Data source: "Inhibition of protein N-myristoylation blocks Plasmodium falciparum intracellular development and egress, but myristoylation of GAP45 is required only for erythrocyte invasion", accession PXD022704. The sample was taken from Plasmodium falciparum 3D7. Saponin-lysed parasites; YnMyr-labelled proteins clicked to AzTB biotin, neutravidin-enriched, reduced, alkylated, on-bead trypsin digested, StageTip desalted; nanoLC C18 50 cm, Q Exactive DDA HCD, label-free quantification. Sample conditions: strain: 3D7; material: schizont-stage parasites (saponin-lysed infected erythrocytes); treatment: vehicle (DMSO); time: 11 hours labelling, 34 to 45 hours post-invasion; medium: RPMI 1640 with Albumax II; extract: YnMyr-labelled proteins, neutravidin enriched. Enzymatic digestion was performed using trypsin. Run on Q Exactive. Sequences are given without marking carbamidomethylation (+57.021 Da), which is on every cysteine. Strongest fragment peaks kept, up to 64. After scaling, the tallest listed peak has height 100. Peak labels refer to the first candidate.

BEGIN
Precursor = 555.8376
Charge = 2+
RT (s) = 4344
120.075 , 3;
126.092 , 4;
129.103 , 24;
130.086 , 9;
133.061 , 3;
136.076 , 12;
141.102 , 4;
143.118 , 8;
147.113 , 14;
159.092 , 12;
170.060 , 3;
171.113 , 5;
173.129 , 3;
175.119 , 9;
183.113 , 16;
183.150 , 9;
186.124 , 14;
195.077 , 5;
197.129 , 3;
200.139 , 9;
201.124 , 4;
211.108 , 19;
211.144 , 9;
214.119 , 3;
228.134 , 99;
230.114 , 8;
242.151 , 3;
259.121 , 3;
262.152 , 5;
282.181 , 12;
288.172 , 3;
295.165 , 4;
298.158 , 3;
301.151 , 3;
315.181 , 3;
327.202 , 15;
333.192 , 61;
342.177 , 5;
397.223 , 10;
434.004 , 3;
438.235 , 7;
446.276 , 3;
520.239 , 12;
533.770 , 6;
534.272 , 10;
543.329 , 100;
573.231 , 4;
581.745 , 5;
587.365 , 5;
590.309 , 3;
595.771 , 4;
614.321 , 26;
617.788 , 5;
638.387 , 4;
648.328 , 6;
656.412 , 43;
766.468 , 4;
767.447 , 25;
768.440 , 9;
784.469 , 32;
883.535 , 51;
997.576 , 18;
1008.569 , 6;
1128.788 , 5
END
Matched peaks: [(129.10, "y1-18"), (130.09, "y1-17"), (147.11, "y1"), (159.09, "imm. W"), (183.15, "int(LP-28)"), (186.12, "int(NV-28)"), (200.14, "a2"), (211.11, "b2-17"), (211.14, "int(LP)"), (214.12, "int(NV)"), (228.13, "b2"), (242.15, "int(QL)"), (315.18, "y2-18"), (327.20, "b3"), (333.19, "y2"), (342.18, "int(NVQ)"), (397.22, "int(PIW)"), (438.24, "b4-17"), (446.28, "y3"), (543.33, "y4"), (656.41, "y5"), (767.45, "y6-17"), (784.47, "y6"), (883.54, "y7"), (997.58, "y8")]
Candidates, best first:
1) INVQLPIWK (prob. 99%)
Chemical formula: C54H87N13O12
Precursor error: +0.8 ppm
Share of listed intensity explained: 71%
Bonds covered: 8 of 8
From protein: Heat shock protein 90, putative (PF3D7_1443900, Q8IL32)
Organism: Plasmodium falciparum